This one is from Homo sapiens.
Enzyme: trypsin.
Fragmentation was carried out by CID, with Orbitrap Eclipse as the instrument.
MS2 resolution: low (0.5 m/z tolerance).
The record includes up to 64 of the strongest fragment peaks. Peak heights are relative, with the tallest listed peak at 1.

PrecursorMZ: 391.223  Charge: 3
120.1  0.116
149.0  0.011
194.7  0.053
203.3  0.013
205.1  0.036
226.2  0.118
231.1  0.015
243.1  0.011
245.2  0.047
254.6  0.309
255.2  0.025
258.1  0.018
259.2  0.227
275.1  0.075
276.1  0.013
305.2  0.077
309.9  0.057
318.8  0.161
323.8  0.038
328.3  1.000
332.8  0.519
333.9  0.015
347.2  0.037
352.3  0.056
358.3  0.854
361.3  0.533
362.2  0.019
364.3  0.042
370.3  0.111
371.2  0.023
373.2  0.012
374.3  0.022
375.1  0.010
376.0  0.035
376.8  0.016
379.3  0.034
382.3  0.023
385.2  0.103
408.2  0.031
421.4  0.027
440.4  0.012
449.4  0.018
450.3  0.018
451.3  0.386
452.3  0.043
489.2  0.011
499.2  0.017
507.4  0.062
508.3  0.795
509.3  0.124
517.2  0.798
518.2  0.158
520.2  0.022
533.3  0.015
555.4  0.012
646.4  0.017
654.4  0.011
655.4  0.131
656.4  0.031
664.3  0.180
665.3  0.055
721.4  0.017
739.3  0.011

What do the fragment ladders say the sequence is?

Precursor neutral mass is 1170.647 Da (m/z 391.223, charge state 3+).

y series, reading in from the C-terminus, initial value water plus a proton (19.018):
y1 451.3: +432.3 = K(+304.21)
y2 508.3: +57.0 = G
y3 655.4: +147.1 = F
The last y ion falls 516.3 short of MH+, which corresponds to a gap, not read here

b series, N-terminal end first, starting from the mass of a proton (1.007):
b2 275.1: +274.1 = possibly C(+57.02) + N, or H + H (order not shown)
b4 517.2: +242.1 = possibly E + L/I, or N + Q (order not shown)
b5 664.3: +147.1 = F
b6 721.4: +57.1 = G
Interval from the last b ion to the full peptide (MH+ less H2O): 432.2 = K(+304.21)

What the steps support is (274.1 Da)(242.1 Da)FGK(tmtpro); they leave the rest open.

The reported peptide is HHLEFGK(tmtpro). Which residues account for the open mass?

The gap of 274.1 is HH, calculated 274.118.
The gap of 242.1 is LE, calculated 242.127.
The peptide's calculated mass is 1170.647 Da.

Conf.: 99%
Annotated peaks:
y1 +K(tmtpro) 451.3
y1++ 226.2
y2 +G 508.3
y2++ 254.6
y3 +F 655.4
y3++ 328.3
b2 +HH 275.1
b3++ +L 194.7
b4 +E 517.2
b4++ 259.2
b5 +F 664.3
b5++ 332.8
b6 +G 721.4
b6++ 361.3
parent-H2O+++ 385.2
Imm-F 120.1
y1 isotope 452.3
y2 isotope 509.3
b4 isotope 518.2
y3 isotope 656.4
b5 isotope 665.3